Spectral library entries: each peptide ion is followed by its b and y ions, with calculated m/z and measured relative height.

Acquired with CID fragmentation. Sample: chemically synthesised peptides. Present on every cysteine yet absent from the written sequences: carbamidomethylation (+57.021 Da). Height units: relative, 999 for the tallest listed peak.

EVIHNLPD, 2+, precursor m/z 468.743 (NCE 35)
229.118	10	b2
231.098	999	y2
344.182	10	y3
353.698	10	b6^2
354.687	20	y6^2
402.224	120	b7^2
595.283	20	y5
706.388	539	b6
708.367	40	y6
807.436	30	y7

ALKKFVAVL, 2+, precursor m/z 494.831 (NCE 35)
185.128	188	b2
231.170	141	y2
294.697	12	b5^2
302.207	24	y3
313.223	35	b3
344.231	82	b6^2
379.750	106	b7^2
401.276	47	y4
402.771	235	y7^2
429.284	999	b8^2
441.318	71	b4
459.313	94	y8^2
548.344	24	y5
588.387	82	b5
676.439	799	y6
687.455	447	b6
758.492	388	b7
804.534	235	y7
857.561	259	b8

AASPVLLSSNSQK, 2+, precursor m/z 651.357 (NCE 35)
230.114	50	b3
275.171	30	y2
327.166	20	b4
362.203	100	y3
426.235	80	b5
476.246	140	y4
536.803	999	y10^2
539.319	240	b6
563.278	300	y5
580.320	659	y11^2
739.435	120	b8
763.394	400	y7
826.467	40	b9
876.479	210	y8
940.510	70	b10
975.547	40	y9
1027.542	30	b11
1072.600	200	y10
1155.600	50	b12
1159.632	50	y11

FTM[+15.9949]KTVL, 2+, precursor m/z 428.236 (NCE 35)
132.102	240	y1
231.170	100	y2
249.123	360	b2
304.178	30	y5^2
313.154	30	b5^2
332.218	30	y3
354.702	170	y6^2
362.689	450	b6^2
396.159	290	b3
460.313	130	y4
524.254	90	b4
607.348	849	y5
625.301	150	b5
708.396	170	y6
724.370	999	b6

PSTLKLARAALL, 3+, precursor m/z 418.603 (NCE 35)
132.102	90	y1
185.092	40	b2
245.186	50	y2
264.163	10	b5^2
272.184	40	y5^2
286.140	30	b3
316.223	10	y3
320.705	70	b6^2
356.224	20	b7^2
364.245	100	y7^2
387.260	20	y4
399.224	70	b4
428.292	30	y8^2
434.274	50	b8^2
469.793	60	b9^2
484.834	30	y9^2
505.311	420	b10^2
527.319	170	b5
535.358	160	y10^2
543.361	90	y5
561.853	999	b11^2
578.874	410	y11^2
614.398	110	y6
727.482	70	y7
938.578	20	b9

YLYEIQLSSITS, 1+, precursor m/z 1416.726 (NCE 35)
682.345	37	b5
735.388	111	y7
810.403	148	b6
923.487	555	b7
1010.519	740	b8
1097.551	629	b9
1210.635	999	b10
1311.683	888	b11

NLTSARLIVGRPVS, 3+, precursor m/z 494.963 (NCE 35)
228.134	140	b2
229.640	20	y4^2
302.171	10	y3
307.685	50	y6^2
329.182	30	b3
364.227	20	y7^2
378.722	30	b7^2
435.264	90	b8^2
458.272	10	y4
484.798	50	b9^2
515.294	120	y5
534.338	40	y10^2
577.854	230	y11^2
614.362	230	y6
628.378	999	y12^2
643.352	30	b6
684.920	20	y13^2
689.420	90	b13^2
756.436	40	b7
869.520	20	b8

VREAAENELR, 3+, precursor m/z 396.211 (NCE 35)
175.119	110	y1
209.126	20	y3^2
228.632	70	b4^2
256.177	50	b2
264.150	470	b5^2
266.148	320	y4^2
288.203	410	y2
328.672	999	b6^2
330.669	200	y5^2
366.188	80	y6^2
385.219	979	b3
385.693	380	b7^2
417.246	290	y3
450.215	420	b8^2
456.257	190	b4
506.757	90	b9^2
527.294	460	b5
531.289	769	y4
544.278	30	y9^2
656.336	230	b6
660.331	120	y5
770.379	20	b7

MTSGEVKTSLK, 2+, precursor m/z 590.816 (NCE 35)
233.095	130	b2
260.197	30	y2
347.229	60	y3
377.149	20	b4
431.256	90	y8^2
448.277	230	y4
474.772	999	y9^2
506.192	80	b5
517.763	10	b10^2
525.295	529	y10^2
576.372	250	y5
605.260	50	b6
675.440	320	y6
733.355	40	b7
804.483	80	y7
834.403	40	b8
861.504	250	y8
921.435	50	b9
948.536	779	y9
1034.519	160	b10
1049.584	160	y10